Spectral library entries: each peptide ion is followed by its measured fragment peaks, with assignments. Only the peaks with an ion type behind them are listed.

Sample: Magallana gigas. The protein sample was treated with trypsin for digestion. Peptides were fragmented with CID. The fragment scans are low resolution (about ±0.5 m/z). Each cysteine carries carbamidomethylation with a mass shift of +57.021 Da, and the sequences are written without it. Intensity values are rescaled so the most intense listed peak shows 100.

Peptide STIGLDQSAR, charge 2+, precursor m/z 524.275
175.12  3 y1
189.14  4 b2
246.19  4 y2
284.26  18 b3-H2O
333.32  7 y3
341.26  4 b4-H2O
359.26  7 b4
360.33  2 b4 isotope
430.46  100 y8++
454.31  9 b5-H2O
455.26  2 b5-H2O isotope
461.30  10 y4
462.33  4 y4 isotope
472.23  16 b5
473.37  6 b5 isotope
515.50  87 parent-H2O++
576.31  52 y5
577.30  13 y5 isotope
587.29  5 b6
588.41  3 b6 isotope
689.37  16 y6
690.43  5 y6 isotope
698.37  3 b7-NH3
715.39  3 b7
746.42  74 y7
747.40  25 y7 isotope
802.43  4 b8
859.50  15 y8
860.49  7 y8 isotope
873.51  2 b9
How sure: secure

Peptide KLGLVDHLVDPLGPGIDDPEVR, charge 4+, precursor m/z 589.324
499.40  55 y9++
504.69  11 b15+++
528.21  17 y10++
542.48  54 b16+++
580.63  32 b17+++
615.30  13 y5
616.30  4 y5 isotope
619.24  11 b18+++
651.02  64 b12++
679.56  100 b13++
730.38  43 y6
731.37  17 y6 isotope
756.63  67 b15++
843.49  4 y7
900.42  3 y8
901.46  2 y8 isotope
How sure: secure

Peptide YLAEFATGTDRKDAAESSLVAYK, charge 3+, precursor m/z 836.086
249.20  7 a2
277.26  7 b2
677.66  13 b12++ or y19+++
719.55  24 y13++
734.79  10 b13++
744.37  66 y21+++
767.63  9 y7
768.57  5 y7 isotope
796.49  4 b7
818.45  14 y15-H2O++
827.48  8 y15++
856.14  28 y16++
897.69  11 y17-H2O++
906.67  48 y17++
942.20  55 y18++
967.50  5 y9
1015.72  73 y19++
1038.49  12 y10
1039.59  6 y10 isotope
1069.34  4 b10
1080.20  40 y20++
1106.77  14 y21-H2O++
1115.75  100 y21++
1153.51  9 y11
1180.68  11 b22++
How sure: secure

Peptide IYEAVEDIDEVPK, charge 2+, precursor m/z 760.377
455.28  10 y4-NH3
576.24  13 b5
587.02  19 y5
751.19  100 parent-H2O++
815.42  17 y7
816.44  9 y7 isotope
944.37  40 y8
945.44  14 y8 isotope
1043.48  19 y9
1114.54  16 y10
1177.52  10 b10
1243.47  13 y11
1276.52  28 b11
1277.54  18 b11 isotope
How sure: secure

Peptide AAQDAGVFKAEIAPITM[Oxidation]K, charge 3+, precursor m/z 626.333
303.37  14 y5++
395.27  8 y3
457.29  10 b5
514.30  11 b6
544.90  38 b11++
579.20  54 y16+++
601.49  56 b12++
605.27  100 y5
606.33  33 y5 isotope
613.31  17 b7
637.06  10 b13++
676.40  34 y6
677.44  13 y6 isotope
682.58  9 y12++
711.14  51 y13++
746.59  27 y14++
760.50  8 b8
789.51  22 y7
790.49  10 y7 isotope
803.81  19 y15++
918.47  5 y8
959.52  7 b10
1088.53  11 b11
How sure: secure

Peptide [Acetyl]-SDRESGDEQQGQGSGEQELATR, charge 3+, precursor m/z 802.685
276.26  17 y2
347.28  23 y3
460.29  23 y4
530.24  17 b4
616.43  53 b11++
674.34  41 b6
708.77  36 b13++
717.43  32 y6
780.81  32 b15++
789.37  42 b7
895.40  14 y17++
903.42  54 y8
904.48  28 y8 isotope
918.38  44 b8
919.38  16 b8 isotope
974.04  43 b18++
1030.47  56 b19++ or y10-NH3
1046.37  48 b9
1047.44  100 y10
1048.55  40 y10 isotope
1066.10  56 b20++
1116.61  28 b21++
1174.42  41 b10
1232.59  24 y12
1359.53  21 b12
How sure: secure